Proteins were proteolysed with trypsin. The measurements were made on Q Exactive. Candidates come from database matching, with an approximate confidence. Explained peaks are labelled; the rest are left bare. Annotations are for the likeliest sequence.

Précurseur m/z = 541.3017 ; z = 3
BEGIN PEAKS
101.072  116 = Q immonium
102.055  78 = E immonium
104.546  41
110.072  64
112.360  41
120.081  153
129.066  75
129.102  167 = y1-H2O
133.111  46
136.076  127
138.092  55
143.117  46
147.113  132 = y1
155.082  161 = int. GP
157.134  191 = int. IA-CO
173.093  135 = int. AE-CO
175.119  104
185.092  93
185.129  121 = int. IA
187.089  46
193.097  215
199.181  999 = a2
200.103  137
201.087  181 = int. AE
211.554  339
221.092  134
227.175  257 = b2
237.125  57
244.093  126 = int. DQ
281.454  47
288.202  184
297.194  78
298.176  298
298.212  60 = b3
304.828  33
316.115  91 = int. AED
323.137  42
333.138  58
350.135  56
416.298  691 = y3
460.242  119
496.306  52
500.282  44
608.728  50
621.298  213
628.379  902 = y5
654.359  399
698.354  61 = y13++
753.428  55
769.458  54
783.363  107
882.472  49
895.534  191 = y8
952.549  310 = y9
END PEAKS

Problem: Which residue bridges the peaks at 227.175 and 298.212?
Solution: Subtraction gives 71.037, which matches the residue mass of alanine (A) (71.037).

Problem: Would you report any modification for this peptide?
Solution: The answer is no.

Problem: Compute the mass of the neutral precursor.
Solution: 1620.883 Da; that is (m/z − 1.00728) times 3.

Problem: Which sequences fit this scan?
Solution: IIAEDQGPGIPDIRK
Confidence in the match: secure

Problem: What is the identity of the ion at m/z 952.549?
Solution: At m/z 952.549 the ion is y9, which denotes the last 9 residues (GPGIPDIRK), charge 1+.

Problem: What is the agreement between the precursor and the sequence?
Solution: The calculated m/z comes out at 541.3018, for an error of -0.2 ppm.

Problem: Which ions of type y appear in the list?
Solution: y1, y3, y5, y8, y9 and y13.